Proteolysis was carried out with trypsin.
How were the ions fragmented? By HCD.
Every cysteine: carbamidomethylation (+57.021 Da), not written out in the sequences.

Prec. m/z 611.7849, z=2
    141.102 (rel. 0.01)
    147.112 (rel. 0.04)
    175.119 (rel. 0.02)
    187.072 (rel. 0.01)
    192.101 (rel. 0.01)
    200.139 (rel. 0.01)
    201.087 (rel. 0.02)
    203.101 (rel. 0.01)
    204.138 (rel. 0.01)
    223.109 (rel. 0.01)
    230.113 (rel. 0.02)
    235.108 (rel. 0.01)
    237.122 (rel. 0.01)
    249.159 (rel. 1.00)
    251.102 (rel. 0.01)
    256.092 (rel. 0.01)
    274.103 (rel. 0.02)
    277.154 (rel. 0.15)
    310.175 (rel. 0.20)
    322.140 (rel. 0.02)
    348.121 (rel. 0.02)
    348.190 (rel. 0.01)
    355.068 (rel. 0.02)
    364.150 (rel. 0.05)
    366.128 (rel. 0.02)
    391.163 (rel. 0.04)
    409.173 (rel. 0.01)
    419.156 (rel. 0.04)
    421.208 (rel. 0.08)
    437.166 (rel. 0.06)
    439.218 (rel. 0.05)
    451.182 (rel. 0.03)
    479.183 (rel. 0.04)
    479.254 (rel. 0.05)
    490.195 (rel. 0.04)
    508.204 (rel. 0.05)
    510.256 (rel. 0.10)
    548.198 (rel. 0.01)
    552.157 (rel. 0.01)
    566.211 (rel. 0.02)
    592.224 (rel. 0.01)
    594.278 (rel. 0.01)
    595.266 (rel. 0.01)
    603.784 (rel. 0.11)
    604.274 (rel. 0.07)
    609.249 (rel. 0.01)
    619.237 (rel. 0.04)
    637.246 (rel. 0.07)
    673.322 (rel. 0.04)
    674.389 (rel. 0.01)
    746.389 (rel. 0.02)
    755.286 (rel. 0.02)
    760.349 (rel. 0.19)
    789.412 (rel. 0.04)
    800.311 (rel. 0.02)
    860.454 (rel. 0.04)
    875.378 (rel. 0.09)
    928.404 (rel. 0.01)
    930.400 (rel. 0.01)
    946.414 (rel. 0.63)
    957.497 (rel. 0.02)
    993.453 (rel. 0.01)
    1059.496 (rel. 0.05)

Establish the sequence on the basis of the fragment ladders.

The uncharged mass of the precursor at m/z 611.7849 (2+) is 1221.555 Da.

y ions read from the C-terminal end; the starting point is water plus a proton (19.018):
y1 147.112: +128.094 = K
y2 310.175: +163.063 = Y
y3 439.218: +129.043 = E
y4 510.256: +71.038 = A
y5 673.322: +163.066 = Y
y6 760.349: +87.027 = S
y7 875.378: +115.029 = D
y8 946.414: +71.036 = A
y9 1059.496: +113.082 = L/I
From the last y ion up to MH+: 163.07 = Y

With a proton (1.007) as the starting point, the b ladder from the N-terminus reads:
b2 277.154: +276.147 = a gap that could be L/I + Y
b3 348.190: +71.036 = A

The spectrum is assigned to YIADSYAEYK, calculated mass 1221.555 Da. The masses do not tell L from I, so that choice is not read from the ladders.

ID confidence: 0.99
Ions assigned:
mz,ion
147.112,y1
187.072,int AD
201.087,int AE
223.109,int SY-CO
235.108,int YA
249.159,a2
251.102,int SY
256.092,int ADS-H2O
274.103,int ADS
277.154,b2
310.175,y2
322.140,int SYA
348.121,int DSY-H2O
348.190,b3
364.150,int YAE
366.128,int DSY
421.208,y3-H2O
437.166,int ADSY
439.218,y3
451.182,int SYAE
510.256,y4
673.322,y5
760.349,y6
875.378,y7
928.404,y8-H2O
946.414,y8
1059.496,y9